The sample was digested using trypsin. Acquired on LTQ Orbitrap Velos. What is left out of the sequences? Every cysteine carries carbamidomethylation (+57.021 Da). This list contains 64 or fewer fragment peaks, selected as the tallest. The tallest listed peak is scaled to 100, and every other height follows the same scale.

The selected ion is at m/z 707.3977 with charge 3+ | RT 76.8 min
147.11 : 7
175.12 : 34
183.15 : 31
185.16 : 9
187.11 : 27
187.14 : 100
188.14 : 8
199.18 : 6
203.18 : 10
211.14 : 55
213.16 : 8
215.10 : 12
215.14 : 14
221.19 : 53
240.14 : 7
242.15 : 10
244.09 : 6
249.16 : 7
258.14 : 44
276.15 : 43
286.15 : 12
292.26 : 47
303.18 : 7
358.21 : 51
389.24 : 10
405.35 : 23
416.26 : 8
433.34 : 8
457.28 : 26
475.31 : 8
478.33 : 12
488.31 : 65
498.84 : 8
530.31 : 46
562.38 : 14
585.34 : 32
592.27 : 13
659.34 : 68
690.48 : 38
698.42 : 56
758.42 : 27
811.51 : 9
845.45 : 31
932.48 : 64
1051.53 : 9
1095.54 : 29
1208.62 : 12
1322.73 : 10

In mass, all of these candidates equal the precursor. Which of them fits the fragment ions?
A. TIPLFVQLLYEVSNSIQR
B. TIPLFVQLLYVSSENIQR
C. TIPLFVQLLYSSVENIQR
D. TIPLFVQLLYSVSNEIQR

C.

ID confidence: firm, 99%
What each peak is:
mz,ion
175.12,y(1)
187.14,a(2)
188.14,a(2) isotope
215.14,b(2)
286.15,y(2)-NH3
303.18,y(2)
358.21,int PLF
416.26,y(3)
457.28,int PLFV
530.31,y(4)
585.34,int PLFVQ
659.34,y(5)
698.42,int PLFVQL
758.42,y(6)
845.45,y(7)
932.48,y(8)
1095.54,y(9)
1208.62,y(10)